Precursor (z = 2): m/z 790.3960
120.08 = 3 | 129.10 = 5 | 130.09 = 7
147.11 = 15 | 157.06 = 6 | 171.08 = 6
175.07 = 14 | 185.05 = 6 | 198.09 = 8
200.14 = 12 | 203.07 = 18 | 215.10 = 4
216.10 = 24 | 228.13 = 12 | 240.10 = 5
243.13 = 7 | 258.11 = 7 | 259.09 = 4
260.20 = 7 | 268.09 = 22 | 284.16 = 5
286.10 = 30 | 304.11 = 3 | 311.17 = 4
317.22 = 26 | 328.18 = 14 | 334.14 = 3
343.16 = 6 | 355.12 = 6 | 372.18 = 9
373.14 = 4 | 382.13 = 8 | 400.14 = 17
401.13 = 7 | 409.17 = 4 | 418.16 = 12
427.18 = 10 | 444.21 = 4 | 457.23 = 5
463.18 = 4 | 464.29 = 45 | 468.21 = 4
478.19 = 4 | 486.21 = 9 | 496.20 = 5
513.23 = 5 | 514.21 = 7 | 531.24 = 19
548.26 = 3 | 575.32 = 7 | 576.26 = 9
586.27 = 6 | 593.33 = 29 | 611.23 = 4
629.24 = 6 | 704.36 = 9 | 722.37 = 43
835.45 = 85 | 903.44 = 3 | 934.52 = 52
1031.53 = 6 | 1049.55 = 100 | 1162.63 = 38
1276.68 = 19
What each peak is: 120.08 (F immonium), 129.10 (y1-H2O), 130.09 (y1-NH3), 147.11 (y1), 175.07 (a2), 185.05 (b2-H2O), 198.09 (int TN-H2O), 200.14 (int NL-CO), 203.07 (b2), 215.10 (int DV), 216.10 (int TN), 228.13 (int NL), 243.13 (int LE), 259.09 (int EE), 260.20 (y2), 286.10 (b3-H2O), 304.11 (b3), 317.22 (y3), 328.18 (int LDV), 334.14 (int EFG), 343.16 (int NLD), 400.14 (b4-H2O), 401.13 (b4-NH3), 418.16 (b4), 444.21 (int TNLD), 457.23 (int DVLE), 463.18 (int EEFG), 464.29 (y4), 513.23 (b5-H2O), 514.21 (b5-NH3), 531.24 (b5), 575.32 (y5-H2O), 593.33 (y5), 629.24 (b6-NH3), 704.36 (y6-H2O), 722.37 (y6), 835.45 (y7), 934.52 (y8), 1049.55 (y9), 1162.63 (y10), 1276.68 (y11)
Peptide call: DSTNLDVLEEFGIK (almost certain)
Modifications: none
Explained intensity: 83%
Backbone bonds with an ion: 12 of 13
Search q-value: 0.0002
Measured neutral mass: 1578.777 Da

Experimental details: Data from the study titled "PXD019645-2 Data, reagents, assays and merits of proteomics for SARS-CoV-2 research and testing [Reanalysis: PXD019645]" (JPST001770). Digested with trypsin. Recorded on Orbitrap Fusion Lumos.